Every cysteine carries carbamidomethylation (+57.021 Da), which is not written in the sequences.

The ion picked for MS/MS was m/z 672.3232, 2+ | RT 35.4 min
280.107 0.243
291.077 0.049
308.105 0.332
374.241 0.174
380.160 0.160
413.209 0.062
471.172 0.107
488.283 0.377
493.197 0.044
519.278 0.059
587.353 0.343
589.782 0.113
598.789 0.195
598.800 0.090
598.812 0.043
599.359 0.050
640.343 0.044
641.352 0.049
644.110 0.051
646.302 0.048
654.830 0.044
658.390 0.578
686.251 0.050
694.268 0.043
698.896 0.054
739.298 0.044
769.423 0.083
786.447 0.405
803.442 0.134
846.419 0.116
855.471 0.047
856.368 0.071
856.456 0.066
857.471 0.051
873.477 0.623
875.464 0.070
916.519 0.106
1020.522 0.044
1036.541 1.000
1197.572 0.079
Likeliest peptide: FCYSQAVNNIK
Certainty: 0.99
Other contenders: -
Mods: only the fixed ones; Molecular formula: C59H90N16O18S; Explained intensity: 77%; Cleavages seen: 8 of 10; Species: Candidatus Lokiarchaeum; Order not fixed by the main ion series: N9-K11
Peak identities:
| m/z | ion |
|---|---|
| 1036.541 | y9 |
| 873.477 | y8 |
| 658.390 | y6 |
| 786.447 | y7 |
| 488.283 | y4 |
| 587.353 | y5 |
| 308.105 | b2 |
| 280.107 | a2 |
| 598.789 | y10++ |
| 374.241 | y3 |
| 589.782 | y10-H2O++ |
| 471.172 | b3 |
| 769.423 | y7-NH3 |
| 856.368 | b7 |
| 856.456 | y8-NH3 |
| 686.251 | b5 |
| 641.352 | y6-NH3 |
| 855.471 | y8-H2O |
| 739.298 | b6-H2O |

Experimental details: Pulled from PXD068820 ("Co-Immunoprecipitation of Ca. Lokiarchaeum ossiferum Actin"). Derived from Candidatus Lokiarchaeum ossiferum. Sample conditions: material: formaldehyde-crosslinked cell lysate; treatment: IgG beads (control); extract: immunoprecipitation, on-bead digest. The digest was prepared with trypsin. Note that the instrument was timsTOF HT.